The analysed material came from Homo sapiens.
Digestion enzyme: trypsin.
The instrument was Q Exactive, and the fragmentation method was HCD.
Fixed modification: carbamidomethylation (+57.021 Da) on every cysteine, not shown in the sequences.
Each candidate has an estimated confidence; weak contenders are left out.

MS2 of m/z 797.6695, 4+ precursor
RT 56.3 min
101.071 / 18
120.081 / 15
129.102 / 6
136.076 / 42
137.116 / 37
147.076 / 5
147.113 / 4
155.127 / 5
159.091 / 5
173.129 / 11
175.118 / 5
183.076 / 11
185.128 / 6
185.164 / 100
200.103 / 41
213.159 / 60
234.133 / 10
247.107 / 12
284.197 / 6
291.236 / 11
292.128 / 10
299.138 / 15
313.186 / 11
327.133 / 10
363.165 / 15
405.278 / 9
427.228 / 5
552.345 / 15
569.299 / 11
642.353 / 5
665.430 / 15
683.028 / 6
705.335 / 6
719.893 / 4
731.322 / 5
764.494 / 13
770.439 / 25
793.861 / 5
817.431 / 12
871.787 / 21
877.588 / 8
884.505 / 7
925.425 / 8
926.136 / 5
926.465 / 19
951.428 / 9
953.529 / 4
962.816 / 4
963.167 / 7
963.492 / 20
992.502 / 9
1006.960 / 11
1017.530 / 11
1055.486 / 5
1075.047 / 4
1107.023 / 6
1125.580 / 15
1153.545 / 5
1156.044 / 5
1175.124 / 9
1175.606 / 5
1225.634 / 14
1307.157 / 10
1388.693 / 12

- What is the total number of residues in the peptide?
  Its length is 26 residues.

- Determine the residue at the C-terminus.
  K, lysine.

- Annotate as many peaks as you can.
  a(2)+ 185.164; b(2)+ 213.159; imm(Y) 136.076; int. AQ 200.103; y(1)-H2O+ 137.116; y(21)+++ 871.787; imm(Q) 101.071; y(18)++ 1125.580; y(4)+ 552.345; y(5)+ 665.430; int. AQY 363.165; imm(F) 120.081; int. YY-CO 299.138; y(20)++ 1225.634; y(6)+ 764.494; y(20)+++ 817.431; y(22)++ 1388.693; int. LAQ 313.186; y(2)+ 291.236; y(21)++ 1307.157; int. YY 327.133; int. QY 292.128; y(24)+++ 992.502; y(19)++ 1175.124; y(3)+ 405.278; y(7)+ 877.588; y(14)++ 884.505; int. LA 185.128; b(3)+ 284.197; y(22)+++ 926.136; y(1)+ 155.127; b(19)++ 1156.044; y(17)++ 1075.047

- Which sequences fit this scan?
  VLAQYYTVTDEHHR(+10)SEEELLVIFNK(+8)K(+8)
Conf.: 0.99

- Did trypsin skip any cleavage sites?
  No, none.

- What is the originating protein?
  Cell growth-regulating nucleolar protein (LYAR, Q9NX58), residues 336 to 361.

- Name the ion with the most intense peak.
  The ion a(2)+ gives the peak at m/z 185.164; it corresponds to the first 2 residues (VL), charge 1+, minus CO.